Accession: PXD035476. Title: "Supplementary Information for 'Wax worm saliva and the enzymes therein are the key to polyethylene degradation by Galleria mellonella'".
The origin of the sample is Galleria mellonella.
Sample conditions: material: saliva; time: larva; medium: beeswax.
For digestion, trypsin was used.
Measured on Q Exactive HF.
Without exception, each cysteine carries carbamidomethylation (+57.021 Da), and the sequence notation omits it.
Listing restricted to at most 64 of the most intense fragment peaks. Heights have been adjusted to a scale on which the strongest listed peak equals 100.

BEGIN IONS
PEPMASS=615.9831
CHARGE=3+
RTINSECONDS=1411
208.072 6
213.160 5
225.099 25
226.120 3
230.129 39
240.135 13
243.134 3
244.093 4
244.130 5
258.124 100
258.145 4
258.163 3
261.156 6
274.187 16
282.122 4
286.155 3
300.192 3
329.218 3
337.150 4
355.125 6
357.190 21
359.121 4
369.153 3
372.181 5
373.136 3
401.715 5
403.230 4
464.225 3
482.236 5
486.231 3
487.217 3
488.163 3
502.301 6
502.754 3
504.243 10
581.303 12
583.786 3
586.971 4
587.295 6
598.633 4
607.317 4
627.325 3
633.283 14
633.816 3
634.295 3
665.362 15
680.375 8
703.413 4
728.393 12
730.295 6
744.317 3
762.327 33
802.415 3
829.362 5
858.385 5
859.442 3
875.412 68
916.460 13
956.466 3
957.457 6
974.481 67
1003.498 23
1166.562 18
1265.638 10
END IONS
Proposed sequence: SHGSLVVYSGGHYVEVR (0.99)
Modifications: none | Molecular formula: C82H124N24O25 | Mass error: +5.7 ppm | Taxon: Galleria mellonella | Measured neutral mass: 1844.927 Da | Residues whose order the peaks leave open: V16-R17
Matched peaks:
225.10	b2
1003.50	y9
1166.56	y10
274.19	y2
665.36	y5
240.14	int GSL-H2O
916.46	y8
581.30	b6
1265.64	y11
680.38	b7
502.30	y4
482.24	b5
401.72	y6^2
282.12	b3
403.23	y3
258.15	int GSL
586.97	y16^3
369.15	b4
464.23	b5-H2O
583.79	y10^2
859.44	y7
802.42	y6
300.19	int SLV